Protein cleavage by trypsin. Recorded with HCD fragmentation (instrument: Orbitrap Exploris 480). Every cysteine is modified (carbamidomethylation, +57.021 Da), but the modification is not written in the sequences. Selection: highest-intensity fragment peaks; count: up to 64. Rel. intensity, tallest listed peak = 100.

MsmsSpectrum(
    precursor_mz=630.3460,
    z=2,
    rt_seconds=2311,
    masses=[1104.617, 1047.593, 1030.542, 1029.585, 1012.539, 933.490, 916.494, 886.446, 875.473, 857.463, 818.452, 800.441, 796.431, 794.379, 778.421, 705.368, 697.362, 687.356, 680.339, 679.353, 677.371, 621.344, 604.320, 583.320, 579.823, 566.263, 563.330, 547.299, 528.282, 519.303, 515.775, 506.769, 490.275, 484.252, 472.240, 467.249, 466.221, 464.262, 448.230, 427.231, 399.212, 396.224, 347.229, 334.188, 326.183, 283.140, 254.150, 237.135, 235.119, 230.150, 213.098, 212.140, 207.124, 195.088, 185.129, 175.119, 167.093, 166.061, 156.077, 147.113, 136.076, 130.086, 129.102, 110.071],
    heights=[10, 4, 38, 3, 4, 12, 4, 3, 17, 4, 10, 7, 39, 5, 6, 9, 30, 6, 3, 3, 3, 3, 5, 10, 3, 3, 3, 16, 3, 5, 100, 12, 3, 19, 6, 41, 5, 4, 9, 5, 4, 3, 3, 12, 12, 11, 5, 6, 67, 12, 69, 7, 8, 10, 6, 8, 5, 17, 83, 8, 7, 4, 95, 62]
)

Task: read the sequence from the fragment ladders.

Neutral mass 1258.677 Da (precursor m/z 630.3460, 2+).

Reading from the C-terminal end, the y series starts at water plus a proton (19.018):
y1 156.077: +137.059 = H
y2 213.098: +57.021 = G
y3 326.183: +113.085 = L/I
y4 427.231: +101.048 = T
y5 484.252: +57.021 = G
y6 583.320: +99.068 = V
y7 697.362: +114.042 = N
y8 796.431: +99.069 = V
y9 933.490: +137.059 = H
y10 1030.542: +97.052 = P
Difference between MH+ and the last y ion: 229.14 = possibly K + T (order not shown)

b ladder, read from the N-terminal end, beginning with a proton (1.007):
b2 230.150: +229.143 = possibly K + T (order not shown)
b4 464.262: +234.112 = possibly A + Y, or F + S, or H + P (order not shown)
b5 563.330: +99.068 = V
b6 677.371: +114.041 = N
b ion 1047.593: +370.222 = a gap (residues unknown)
b ion 1104.617: +57.024 = G
Remaining mass between the last b ion and MH+ - H2O: 137.06 = H

What the steps support is <229.143>PHVNVGTLGH; they leave the rest open. L stands for leucine or isoleucine, which have the same mass.

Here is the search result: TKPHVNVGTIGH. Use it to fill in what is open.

- TK: calculated 229.143, observed 229.143
The whole peptide comes to 1258.678 Da, against 1258.677 measured.

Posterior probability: 99%
Identified fragments: 110.071 imm H; 156.077 y1; 195.088 y2-H2O; 207.124 int PH-CO; 212.140 b2-H2O; 213.098 y2; 230.150 b2; 235.119 int PH; 237.135 int HV; 326.183 y3; 334.188 int PHV; 427.231 y4; 448.230 int PHVN; 464.262 b4; 467.249 y9++; 484.252 y5; 506.769 y10-H2O++; 515.775 y10++; 547.299 int PHVNV; 563.330 b5; 579.823 y11++; 583.320 y6; 604.320 int PHVNVG; 621.344 precursor-H2O++; 677.371 b6; 679.353 y7-H2O; 680.339 y7-NH3; 697.362 y7; 778.421 y8-H2O; 796.431 y8; 916.494 b9-H2O; 933.490 y9; 1012.539 y10-H2O; 1029.585 b10-H2O; 1030.542 y10; 1047.593 b10; 1104.617 b11